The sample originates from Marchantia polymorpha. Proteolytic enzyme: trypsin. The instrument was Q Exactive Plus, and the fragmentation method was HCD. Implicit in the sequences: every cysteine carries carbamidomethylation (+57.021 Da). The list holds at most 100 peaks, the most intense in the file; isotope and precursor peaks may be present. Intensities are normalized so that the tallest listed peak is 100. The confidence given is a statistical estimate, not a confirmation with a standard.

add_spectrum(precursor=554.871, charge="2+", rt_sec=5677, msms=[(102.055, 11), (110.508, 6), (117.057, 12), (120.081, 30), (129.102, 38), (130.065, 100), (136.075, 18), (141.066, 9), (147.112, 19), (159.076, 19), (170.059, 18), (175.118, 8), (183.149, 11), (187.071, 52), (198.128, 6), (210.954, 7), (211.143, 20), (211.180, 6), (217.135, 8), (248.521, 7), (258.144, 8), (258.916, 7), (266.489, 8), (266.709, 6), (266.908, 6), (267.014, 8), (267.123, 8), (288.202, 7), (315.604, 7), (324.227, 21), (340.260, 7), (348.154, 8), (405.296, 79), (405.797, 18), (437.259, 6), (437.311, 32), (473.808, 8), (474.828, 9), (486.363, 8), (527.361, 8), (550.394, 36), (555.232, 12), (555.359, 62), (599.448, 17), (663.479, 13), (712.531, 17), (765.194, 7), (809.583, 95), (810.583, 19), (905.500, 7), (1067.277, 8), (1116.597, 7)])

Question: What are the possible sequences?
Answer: GEIPLILLLK
Match probability: 0.99

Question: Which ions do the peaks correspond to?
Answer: 102.055 imm E; 129.102 y1-H2O; 147.112 y1; 159.076 a2; 187.071 b2; 324.227 int. IPL; 340.260 int. LIL; 405.296 y7^2; 405.797 y7^2 iso1; 437.311 int. IPLI; 486.363 y4; 550.394 int. PLILL; 599.448 y5; 663.479 int. PLILLL; 712.531 y6; 809.583 y7; 810.583 y7 iso1

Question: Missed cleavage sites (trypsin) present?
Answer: None present.